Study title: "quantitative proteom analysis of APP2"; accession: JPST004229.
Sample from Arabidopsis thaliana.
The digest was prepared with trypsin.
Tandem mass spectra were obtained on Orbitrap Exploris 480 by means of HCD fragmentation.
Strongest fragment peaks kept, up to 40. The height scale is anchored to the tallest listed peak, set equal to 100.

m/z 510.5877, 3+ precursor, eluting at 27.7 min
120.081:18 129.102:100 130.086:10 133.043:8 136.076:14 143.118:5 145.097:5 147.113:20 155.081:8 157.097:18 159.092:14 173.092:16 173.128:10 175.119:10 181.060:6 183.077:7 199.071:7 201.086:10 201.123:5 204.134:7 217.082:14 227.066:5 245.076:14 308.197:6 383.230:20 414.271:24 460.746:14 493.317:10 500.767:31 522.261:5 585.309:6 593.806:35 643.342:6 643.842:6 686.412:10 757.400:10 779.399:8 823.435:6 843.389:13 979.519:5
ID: EDVWSRPGGGGGISR
Match confidence: 0.90
Modifications: none; Molecular formula: C64H100N22O22; Intensity explained: 28%; Observed mass: 1528.741 Da
Ions assigned: 159.092 = imm. W, 175.119 = y(1), 217.082 = a(2), 227.066 = b(2)-H2O, 245.076 = b(2), 500.767 = y(11) 2+, 585.309 = y(7)-H2O, 593.806 = y(12) 2+, 643.342 = y(13) 2+, 643.842 = y(13) 2+ iso1, 757.400 = y(9)